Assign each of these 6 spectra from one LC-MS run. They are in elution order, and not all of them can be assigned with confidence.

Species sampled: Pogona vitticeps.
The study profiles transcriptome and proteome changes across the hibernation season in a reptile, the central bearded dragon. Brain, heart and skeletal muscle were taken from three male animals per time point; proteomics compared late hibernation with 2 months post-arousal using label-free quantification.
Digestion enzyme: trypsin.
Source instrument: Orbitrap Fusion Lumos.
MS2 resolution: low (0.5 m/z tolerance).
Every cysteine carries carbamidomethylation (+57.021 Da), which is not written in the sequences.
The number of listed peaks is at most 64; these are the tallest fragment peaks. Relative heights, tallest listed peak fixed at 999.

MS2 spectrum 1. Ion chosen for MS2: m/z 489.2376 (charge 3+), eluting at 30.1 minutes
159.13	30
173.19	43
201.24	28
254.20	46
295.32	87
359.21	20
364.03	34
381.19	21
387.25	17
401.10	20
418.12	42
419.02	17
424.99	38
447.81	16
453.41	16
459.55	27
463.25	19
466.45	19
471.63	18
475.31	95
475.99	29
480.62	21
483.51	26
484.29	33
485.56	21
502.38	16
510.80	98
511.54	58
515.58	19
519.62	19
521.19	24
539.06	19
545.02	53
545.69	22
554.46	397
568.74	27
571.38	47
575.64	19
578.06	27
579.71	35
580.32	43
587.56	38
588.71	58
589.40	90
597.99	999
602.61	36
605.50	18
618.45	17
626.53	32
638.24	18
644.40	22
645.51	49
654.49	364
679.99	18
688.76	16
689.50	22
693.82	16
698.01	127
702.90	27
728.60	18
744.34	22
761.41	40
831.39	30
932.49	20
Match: ASLSSATSGDGNRSR (99%)
Molecular formula: C55H96N22O25 | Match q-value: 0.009
Ion assignments:
159.13	b2+
254.20	b3-H2O+
295.32	y5++
381.19	y7++
424.99	y8++
475.31	y9++
510.80	y10++
554.46	y11++
571.38	y5-H2O+
589.40	y5+
597.99	y12++
654.49	y13++
698.01	y14++
761.41	y7+

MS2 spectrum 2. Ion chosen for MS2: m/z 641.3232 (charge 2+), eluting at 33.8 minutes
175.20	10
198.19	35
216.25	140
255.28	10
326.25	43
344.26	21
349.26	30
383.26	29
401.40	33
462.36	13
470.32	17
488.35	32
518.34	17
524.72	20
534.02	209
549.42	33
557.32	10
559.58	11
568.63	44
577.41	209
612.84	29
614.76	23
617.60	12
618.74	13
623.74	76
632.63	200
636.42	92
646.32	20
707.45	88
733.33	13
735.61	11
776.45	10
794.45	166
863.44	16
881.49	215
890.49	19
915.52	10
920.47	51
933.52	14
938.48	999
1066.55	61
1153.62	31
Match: GASKGSSASSISSR (99%)
Molecular formula: C49H88N18O22 | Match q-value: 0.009
Ion assignments:
175.20	y1+
198.19	b3-H2O+
216.25	b3+
326.25	b4-H2O+
344.26	b4+
349.26	y3+
383.26	b5-H2O+
401.40	b5+
462.36	y4+
470.32	b6-H2O+
488.35	b6+
534.02	y11++
549.42	y5+
557.32	b7-H2O+
577.41	y12++
612.84	y13++
632.63	prec-H2O++
636.42	y6+
707.45	y7+
776.45	y8-H2O+
794.45	y8+
863.44	y9-H2O+
881.49	y9+
915.52	b11-H2O+
920.47	y10-H2O+
933.52	b11+
938.48	y10+
1066.55	y11+
1153.62	y12+

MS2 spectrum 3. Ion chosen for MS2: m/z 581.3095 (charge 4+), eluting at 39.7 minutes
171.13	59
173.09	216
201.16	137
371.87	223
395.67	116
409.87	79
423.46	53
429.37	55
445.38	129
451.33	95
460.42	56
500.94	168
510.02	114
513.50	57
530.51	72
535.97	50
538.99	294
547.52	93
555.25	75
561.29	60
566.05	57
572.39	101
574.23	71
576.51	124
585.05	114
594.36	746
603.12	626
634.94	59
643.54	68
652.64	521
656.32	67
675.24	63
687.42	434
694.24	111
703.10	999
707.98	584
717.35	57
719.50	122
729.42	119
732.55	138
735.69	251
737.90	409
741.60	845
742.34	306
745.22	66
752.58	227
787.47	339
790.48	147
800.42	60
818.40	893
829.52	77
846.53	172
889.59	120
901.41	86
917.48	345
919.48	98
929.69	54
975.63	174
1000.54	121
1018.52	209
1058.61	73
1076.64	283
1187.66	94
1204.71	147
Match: VTSREGGMVTVQTENGKTVTVK with an M+1 precursor (99%)
Molecular formula: C96H169N29O35S | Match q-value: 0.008
Ion assignments:
173.09	a2+
201.16	b2+
409.87	b8++
510.02	b10++
538.99	y10++
547.52	y5+
555.25	b5-H2O+
603.12	y11++
643.54	y12-H2O++
652.64	y12++
687.42	b7+
703.10	y13++
707.98	y20+++
729.42	b14-H2O++
732.55	y7+
741.60	y21+++
752.58	y14++
790.48	a8+
800.42	b8-H2O+
818.40	b8+
829.52	y8-NH3+
846.53	y8+
917.48	b9+
929.69	b18-H2O++
975.63	y9+
1000.54	b10-H2O+
1018.52	b10+
1058.61	y10-H2O+
1076.64	y10+
1187.66	y11-NH3+
1204.71	y11+

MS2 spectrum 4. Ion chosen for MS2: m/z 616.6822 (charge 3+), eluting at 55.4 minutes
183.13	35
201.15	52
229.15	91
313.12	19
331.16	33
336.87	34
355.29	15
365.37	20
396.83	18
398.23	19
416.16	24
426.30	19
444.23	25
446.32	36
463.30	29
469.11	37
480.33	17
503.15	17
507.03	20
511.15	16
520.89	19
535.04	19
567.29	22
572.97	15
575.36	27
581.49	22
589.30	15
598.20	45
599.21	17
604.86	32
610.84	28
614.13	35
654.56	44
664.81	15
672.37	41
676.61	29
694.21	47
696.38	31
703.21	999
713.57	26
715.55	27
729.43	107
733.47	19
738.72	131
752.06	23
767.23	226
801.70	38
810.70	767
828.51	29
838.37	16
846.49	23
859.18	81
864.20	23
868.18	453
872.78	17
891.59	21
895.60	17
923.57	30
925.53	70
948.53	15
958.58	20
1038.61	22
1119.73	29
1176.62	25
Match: LDSGAPIRIPVGPETLGR (99%)
Molecular formula: C81H138N24O25 | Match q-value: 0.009
Ion assignments:
201.15	a2+
229.15	b2+
336.87	y6++
365.37	y7++
444.23	b5+
446.32	y4+
575.36	y5+
672.37	y6+
703.21	y13++
729.43	y7+
738.72	y14++
767.23	y15++
810.70	y16++
828.51	y8+
859.18	y17-H2O++
868.18	y17++
923.57	b9+
925.53	y9+
1038.61	y10+
1119.73	b11+
1176.62	b12+

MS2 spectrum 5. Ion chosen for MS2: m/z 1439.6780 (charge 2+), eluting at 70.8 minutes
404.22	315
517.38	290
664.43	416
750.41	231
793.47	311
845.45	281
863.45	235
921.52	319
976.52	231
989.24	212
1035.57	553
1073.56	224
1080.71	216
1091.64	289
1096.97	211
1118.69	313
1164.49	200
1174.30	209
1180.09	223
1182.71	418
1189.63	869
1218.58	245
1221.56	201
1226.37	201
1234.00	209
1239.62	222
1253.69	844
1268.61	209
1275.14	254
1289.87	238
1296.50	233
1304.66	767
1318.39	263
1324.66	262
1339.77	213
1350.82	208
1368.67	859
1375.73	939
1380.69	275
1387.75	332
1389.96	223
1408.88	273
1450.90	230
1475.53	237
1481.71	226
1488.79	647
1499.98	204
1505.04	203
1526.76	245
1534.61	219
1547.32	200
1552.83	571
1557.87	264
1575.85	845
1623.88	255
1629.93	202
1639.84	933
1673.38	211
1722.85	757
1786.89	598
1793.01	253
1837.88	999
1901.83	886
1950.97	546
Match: SAYQGAGDLLDFSLADAM[Oxidation]NQEFLQTR with an M+1 precursor (98%)
Molecular formula: C124H189N33O44S | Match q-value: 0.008
Ion assignments:
404.22	y3+
517.38	y4+
664.43	y5+
750.41	b8+
793.47	y6+
845.45	b9-H2O+
863.45	b9+
921.52	y7+
976.52	b10+
1035.57	y8+
1073.56	b11-H2O+
1091.64	b11+
1182.71	y9+
1221.56	b12-NH3+
1253.69	y10+
1368.67	y11+
1552.83	y13+
1639.84	y14+
1786.89	y15+
1901.83	y16+

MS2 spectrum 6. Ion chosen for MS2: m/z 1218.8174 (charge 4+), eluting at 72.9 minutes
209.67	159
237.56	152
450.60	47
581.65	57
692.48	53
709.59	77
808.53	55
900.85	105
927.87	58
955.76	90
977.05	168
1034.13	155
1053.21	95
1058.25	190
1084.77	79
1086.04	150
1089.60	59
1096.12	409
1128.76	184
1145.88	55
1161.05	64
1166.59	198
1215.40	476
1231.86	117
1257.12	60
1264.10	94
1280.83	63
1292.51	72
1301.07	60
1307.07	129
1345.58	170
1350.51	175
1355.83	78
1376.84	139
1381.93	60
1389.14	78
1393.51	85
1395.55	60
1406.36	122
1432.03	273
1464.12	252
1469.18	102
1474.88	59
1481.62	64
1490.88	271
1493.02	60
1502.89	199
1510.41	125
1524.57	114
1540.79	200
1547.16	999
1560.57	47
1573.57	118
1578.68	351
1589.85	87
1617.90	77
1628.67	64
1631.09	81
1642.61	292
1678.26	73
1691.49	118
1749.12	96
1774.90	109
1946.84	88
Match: no peptide assigned